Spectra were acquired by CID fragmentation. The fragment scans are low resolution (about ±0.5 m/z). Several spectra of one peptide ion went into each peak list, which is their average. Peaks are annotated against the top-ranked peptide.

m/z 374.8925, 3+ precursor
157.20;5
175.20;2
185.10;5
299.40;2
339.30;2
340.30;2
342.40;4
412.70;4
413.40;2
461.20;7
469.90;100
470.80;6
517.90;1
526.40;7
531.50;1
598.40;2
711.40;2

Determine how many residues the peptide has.
11 amino acid residues.

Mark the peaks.
y5 at 461.20, y6 +H at 598.40, y7 +L at 711.40, y8(2+) +L at 412.70, y9(2+) +N at 469.90, y10(2+) +L at 526.40, b2 +AL at 185.10, a2 at 157.20

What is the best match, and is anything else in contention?
ALNLLHSAGVK
Match confidence: very strong

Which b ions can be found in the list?
b2.

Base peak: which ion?
m/z 469.90 corresponds to y9(2+), i.e. the last 9 residues (NLLHSAGVK), charge 2+.

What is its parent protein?
Tol-Pal system protein TolR (tolR, P0ABV6), residues 123 to 133.